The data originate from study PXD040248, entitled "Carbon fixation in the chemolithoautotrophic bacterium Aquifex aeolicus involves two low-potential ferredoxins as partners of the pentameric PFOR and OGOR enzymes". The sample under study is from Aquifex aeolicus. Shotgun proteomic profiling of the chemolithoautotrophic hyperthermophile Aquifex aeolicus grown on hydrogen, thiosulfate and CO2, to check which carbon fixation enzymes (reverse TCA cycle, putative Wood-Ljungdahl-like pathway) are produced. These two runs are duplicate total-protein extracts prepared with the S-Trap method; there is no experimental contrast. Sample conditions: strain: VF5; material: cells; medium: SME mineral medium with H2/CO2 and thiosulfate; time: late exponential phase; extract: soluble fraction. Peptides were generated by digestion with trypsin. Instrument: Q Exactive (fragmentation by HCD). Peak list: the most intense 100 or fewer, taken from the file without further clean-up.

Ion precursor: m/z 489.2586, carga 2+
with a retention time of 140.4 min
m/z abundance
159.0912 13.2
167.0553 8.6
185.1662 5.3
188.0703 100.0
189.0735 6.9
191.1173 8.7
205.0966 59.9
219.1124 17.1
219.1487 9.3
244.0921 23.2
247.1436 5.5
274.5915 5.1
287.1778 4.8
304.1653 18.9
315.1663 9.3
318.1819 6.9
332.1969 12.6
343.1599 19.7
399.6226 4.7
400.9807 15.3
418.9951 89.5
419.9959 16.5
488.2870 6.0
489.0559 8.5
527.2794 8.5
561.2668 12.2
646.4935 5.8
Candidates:
#1 GGEVIAFVW | very high
Modifications: none | Elemental formula: C48H68N10O12 | Monoisotopic mass: 976.5018 Da | Mass error: +0.8 ppm | Intensity explained: 34% | Bond coverage: 5 of 8 | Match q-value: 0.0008 | Precursor neutral mass: 976.503 Da
Peak annotations:
159.0912  immonium W
205.0966  y1
244.0921  b3
304.1653  y2
315.1663  a4
318.1819  internal AFV
332.1969  internal IAF
343.1599  b4
527.2794  b6